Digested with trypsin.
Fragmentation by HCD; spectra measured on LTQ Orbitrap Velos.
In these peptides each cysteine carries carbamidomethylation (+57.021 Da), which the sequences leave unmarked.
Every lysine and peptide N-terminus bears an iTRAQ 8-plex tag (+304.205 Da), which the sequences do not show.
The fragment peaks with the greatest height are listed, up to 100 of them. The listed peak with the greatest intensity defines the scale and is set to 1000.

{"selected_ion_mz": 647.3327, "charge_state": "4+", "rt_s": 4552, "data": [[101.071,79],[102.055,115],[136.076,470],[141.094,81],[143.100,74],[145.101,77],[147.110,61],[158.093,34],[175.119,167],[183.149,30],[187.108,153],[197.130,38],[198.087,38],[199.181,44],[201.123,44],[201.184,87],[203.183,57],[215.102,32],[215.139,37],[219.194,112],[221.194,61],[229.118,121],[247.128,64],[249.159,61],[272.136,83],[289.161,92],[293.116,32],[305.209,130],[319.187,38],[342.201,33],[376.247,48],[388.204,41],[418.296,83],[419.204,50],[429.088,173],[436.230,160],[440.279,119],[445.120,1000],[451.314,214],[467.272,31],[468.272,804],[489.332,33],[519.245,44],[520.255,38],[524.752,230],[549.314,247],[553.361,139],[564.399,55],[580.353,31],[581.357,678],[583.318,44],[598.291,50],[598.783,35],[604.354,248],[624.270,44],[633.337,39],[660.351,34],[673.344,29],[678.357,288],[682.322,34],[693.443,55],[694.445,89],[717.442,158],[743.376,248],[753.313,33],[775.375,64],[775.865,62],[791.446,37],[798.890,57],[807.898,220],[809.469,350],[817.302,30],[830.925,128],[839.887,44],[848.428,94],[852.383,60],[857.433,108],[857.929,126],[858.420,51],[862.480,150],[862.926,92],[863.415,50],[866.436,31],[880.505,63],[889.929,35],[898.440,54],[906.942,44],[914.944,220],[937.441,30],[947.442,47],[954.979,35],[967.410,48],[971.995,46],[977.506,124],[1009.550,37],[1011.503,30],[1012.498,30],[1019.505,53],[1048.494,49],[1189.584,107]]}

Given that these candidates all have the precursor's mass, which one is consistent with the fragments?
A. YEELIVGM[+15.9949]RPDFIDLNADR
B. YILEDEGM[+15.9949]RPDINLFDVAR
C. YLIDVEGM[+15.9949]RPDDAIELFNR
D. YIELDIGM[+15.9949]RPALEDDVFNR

Answer: C
Series b and y, matched ions: 3 for A, 4 for B, 20 for C and 5 for D.

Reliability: firm
What each peak is: 468.272 (b1); 581.357 (b2); 136.076 (Imm-Y); 809.469 (b4); 678.357 (y5); 743.376 (y13-CH4SO^2); 549.314 (y4); 807.898 (y14-CH4SO^2); 175.119 (y1); 436.230 (y3); 187.108 (internal DV-CO); 862.480 (y7); 553.361 (a2); 305.209 (intact tag); 977.506 (y8); 229.118 (internal ID); 440.279 (a1); 102.055 (Imm-E); 1189.584 (y10); 289.161 (y2); 862.926 (b12^2); 694.445 (b3); 272.136 (y2-NH3); 775.375 (y13^2); 775.865 (y13^2 isotope); 898.440 (b13^2); 1019.505 (b15^2); 863.415 (b12^2 isotope); 419.204 (y3-NH3); 839.887 (y14^2); 201.123 (internal ID-CO); 791.446 (y6); 889.929 (b13-NH3^2); 954.979 (b14^2); 158.093 (y1-NH3); 660.351 (y5-H2O); 342.201 (internal LID); 215.102 (internal DV); 673.344 (y11^2)